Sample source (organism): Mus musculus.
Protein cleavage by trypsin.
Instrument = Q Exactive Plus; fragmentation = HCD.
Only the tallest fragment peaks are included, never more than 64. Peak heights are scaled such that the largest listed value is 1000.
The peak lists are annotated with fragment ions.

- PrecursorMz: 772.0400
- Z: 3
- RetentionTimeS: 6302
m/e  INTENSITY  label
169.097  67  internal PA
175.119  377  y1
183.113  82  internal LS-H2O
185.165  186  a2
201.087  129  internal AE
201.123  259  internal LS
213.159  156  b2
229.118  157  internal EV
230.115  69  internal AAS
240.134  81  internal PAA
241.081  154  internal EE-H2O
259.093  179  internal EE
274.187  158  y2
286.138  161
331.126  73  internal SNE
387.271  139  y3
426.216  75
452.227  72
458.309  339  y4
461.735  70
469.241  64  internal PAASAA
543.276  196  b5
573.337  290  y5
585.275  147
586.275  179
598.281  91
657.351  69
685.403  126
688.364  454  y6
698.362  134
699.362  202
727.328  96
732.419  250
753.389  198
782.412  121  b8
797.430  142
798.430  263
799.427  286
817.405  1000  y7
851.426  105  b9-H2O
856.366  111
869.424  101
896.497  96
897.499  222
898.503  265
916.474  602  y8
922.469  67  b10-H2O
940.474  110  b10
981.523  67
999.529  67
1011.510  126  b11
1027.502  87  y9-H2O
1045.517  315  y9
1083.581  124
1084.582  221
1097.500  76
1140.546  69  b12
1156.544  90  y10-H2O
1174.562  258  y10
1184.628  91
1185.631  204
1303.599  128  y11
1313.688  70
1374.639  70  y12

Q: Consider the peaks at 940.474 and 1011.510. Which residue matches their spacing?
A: A difference of 71.036 is observed; it matches alanine (A), residue mass 71.037.

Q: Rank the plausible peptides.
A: VLSNEPAASAAEEEVEDDALVR, probability 99%

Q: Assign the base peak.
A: m/z 817.405 corresponds to y7, i.e. the last 7 residues (EDDALVR), charge 1+.

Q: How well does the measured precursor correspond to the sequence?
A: Expected m/z 772.0397; deviation +0.4 ppm.